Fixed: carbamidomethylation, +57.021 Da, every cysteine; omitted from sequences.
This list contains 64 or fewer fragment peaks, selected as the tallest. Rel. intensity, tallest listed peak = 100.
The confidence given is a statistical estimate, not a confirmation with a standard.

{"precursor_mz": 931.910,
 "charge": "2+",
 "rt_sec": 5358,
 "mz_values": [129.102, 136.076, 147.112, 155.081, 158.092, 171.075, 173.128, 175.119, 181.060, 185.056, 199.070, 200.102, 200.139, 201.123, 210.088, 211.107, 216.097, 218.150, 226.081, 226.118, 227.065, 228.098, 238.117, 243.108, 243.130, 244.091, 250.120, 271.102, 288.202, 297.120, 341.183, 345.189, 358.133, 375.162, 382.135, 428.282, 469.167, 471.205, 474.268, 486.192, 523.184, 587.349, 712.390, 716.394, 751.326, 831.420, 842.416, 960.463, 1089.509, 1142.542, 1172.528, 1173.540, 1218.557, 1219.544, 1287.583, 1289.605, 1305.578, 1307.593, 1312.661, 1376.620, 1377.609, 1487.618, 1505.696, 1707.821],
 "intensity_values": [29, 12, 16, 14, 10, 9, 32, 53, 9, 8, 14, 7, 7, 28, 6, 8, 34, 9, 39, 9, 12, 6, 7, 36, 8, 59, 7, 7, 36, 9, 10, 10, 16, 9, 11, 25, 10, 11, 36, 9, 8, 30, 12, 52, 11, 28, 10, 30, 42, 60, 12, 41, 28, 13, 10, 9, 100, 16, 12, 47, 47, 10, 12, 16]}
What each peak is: 175.119 = y1, 288.202 = y2, 474.268 = y4, 587.349 = y5, 716.394 = y6, 831.420 = y7, 960.463 = y8, 1089.509 = y9, 1218.557 = y10, 1305.578 = y11, 1376.620 = y12, 244.091 = b2, 358.133 = b3, 486.192 = b4, 158.092 = y1-17, 1287.583 = y11-18, 226.081 = b2-18, 227.065 = b2-17, 469.167 = b4-17, 216.097 = a2, 200.102 = internal-QA, 243.108 = internal-NQ
Leading candidate: NENQASEEEDELGELR via the M+1 peak
Confidence: 0.90
Modified residues: none
Calculated monoisotopic mass: 1860.7973 Da
Backbone bonds with an ion: 13 of 15
Source protein: Protein phosphatase 1 regulatory subunit 1B (PPP1R1B, Q9UD71)
Position in protein: 97-112
Measured neutral mass: 1861.805 Da (M+1 peak)
Order not shown by the fragments: N1-E2, G13-E14

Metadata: Source organism: Homo sapiens. The sample: material: colon mucosa biopsy (sigmoid); clinical group: healthy control; method: nanoLC C18, Q Exactive Plus, positive DDA, label-free. The spectra were recorded with HCD fragmentation.